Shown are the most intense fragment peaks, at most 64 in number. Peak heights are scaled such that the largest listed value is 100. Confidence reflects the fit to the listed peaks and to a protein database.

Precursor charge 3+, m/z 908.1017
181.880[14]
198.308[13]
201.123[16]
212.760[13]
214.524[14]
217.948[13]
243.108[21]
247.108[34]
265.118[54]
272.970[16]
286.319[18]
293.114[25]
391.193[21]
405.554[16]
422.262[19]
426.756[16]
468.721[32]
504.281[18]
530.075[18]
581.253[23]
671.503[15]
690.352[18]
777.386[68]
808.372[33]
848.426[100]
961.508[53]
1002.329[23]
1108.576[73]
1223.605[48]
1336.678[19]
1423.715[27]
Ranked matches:
  EYPM(ox)AHQINQASLDFLASWLSER, probability 99%
Mods: oxidation on M4
Formula: C121H180N32O38S
Monoisotopic mass: 2721.2857 Da
Error: -0.9 ppm
Explained intensity: 66%
Backbone bonds with an ion: 11 of 22
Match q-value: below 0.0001
From protein: Serine esterase (CT1856, Q8KBD2)
Protein positions: 206-228
Organism: Chlorobaculum tepidum
Neutral mass: 2721.283 Da
Residues whose order the peaks leave open: E1-Y2, P3-A11, S21-R23
Assignments:
181.880[14] <?>
198.308[13] <?>
201.123[16] <int. SL>
212.760[13] <?>
214.524[14] <?>
217.948[13] <?>
243.108[21] <int. NQ>
247.108[34] <?>
265.118[54] <a2+>
272.970[16] <?>
286.319[18] <?>
293.114[25] <b2+>
391.193[21] <y3+>
405.554[16] <?>
422.262[19] <?>
426.756[16] <?>
468.721[32] <?>
504.281[18] <y4+>
530.075[18] <?>
581.253[23] <int. PM(ox)AHQ>
671.503[15] <?>
690.352[18] <y5+>
777.386[68] <y6+>
808.372[33] <?>
848.426[100] <y7+>
961.508[53] <y8+>
1002.329[23] <?>
1108.576[73] <y9+>
1223.605[48] <y10+>
1336.678[19] <y11+>
1423.715[27] <y12+>

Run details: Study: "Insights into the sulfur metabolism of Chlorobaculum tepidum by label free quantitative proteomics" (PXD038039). Sample origin: Chlorobaculum tepidum TLS. Sample conditions: material: whole cell lysate; time: 40 hours post incubation. Enzyme: trypsin. The data were collected using HCD fragmentation.